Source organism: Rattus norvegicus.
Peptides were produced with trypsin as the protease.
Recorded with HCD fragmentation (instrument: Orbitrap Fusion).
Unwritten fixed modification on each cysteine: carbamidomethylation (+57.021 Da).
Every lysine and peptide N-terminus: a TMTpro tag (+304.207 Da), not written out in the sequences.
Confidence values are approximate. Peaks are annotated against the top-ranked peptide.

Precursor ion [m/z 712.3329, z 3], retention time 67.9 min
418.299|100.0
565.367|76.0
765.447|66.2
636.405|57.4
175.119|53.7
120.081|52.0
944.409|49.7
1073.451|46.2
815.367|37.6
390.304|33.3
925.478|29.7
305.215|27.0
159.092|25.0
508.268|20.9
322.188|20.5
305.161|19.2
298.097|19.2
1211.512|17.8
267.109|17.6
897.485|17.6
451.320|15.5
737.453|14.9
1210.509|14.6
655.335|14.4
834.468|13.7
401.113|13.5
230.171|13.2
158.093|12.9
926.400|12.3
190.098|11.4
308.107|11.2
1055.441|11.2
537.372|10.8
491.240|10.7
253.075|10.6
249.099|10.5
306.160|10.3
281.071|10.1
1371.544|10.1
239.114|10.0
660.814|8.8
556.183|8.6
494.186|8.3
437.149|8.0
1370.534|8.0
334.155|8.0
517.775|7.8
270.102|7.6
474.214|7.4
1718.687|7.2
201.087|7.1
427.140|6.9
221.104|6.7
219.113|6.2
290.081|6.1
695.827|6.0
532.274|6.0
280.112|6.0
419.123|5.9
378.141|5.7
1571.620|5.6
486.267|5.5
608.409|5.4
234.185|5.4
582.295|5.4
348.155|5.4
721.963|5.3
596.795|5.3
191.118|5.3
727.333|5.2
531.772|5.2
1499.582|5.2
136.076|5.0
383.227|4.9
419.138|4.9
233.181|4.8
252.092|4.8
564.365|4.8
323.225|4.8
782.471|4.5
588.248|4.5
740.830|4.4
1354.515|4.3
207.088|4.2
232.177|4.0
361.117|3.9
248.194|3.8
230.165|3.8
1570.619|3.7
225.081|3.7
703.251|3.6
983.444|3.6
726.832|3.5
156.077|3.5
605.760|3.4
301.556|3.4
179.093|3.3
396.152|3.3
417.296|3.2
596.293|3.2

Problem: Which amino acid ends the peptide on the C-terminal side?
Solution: Arginine, i.e. R.

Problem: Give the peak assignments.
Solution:
* 175.119 = y1 +R
* 322.188 = y2 +F
* 508.268 = y3 +W
* 655.335 = y4 +F
* 815.367 = y5 +C
* 944.409 = y6 +E
* 1073.451 = y7 +E
* 1210.509 = y8 +H
* 605.760 = y8^2
* 1370.534 = y9 +C
* 1499.582 = y10 +E
* 1570.619 = y11 +A
* 418.299 = b1 +L
* 565.367 = b2 +F
* 636.405 = b3 +A
* 765.447 = b4 +E
* 925.478 = b5 +C
* 531.772 = b6^2 +H
* 596.293 = b7^2 +E
* 660.814 = b8^2 +E
* 740.830 = b9^2 +C
* 158.093 = y1-17
* 305.161 = y2-17
* 491.240 = y3-17
* 926.400 = y6-18
* 1055.441 = y7-18
* 390.304 = a1
* 537.372 = a2
* 608.409 = a3
* 737.453 = a4
* 897.485 = a5
* 191.118 = int. FA-28
* 201.087 = int. AE
* 219.113 = int. FA
* 239.114 = int. HE-28
* 249.099 = int. HE-18
* 267.109 = int. HE
* 270.102 = int. CH-28
* 280.112 = int. CF-28
* 290.081 = int. EC
* 298.097 = int. CH
* 306.160 = int. FW-28
* 308.107 = int. CF
* 334.155 = int. FW
* 348.155 = int. FAE
* 361.117 = int. AEC
* 378.141 = int. HEE-18
* 396.152 = int. HEE
* 401.113 = int. EEC-18
* 419.123 = int. EEC
* 419.138 = int. ECF-18
* 427.140 = int. ECH
* 437.149 = int. ECF
* 494.186 = int. CFW
* 556.183 = int. ECHE
* 120.081 = imm. F
* 159.092 = imm. W
* 305.215 = cleaved tag
* 532.274 = b6^2 isotope
* 1211.512 = y8 isotope
* 1371.544 = y9 isotope
* 1571.620 = y11 isotope

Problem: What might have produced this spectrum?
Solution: LFAECHEECFWFR - 0.99

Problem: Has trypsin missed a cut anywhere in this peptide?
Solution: The peptide contains none.

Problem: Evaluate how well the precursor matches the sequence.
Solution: That is an error of +2.0 ppm, since the calculated m/z is 712.3315.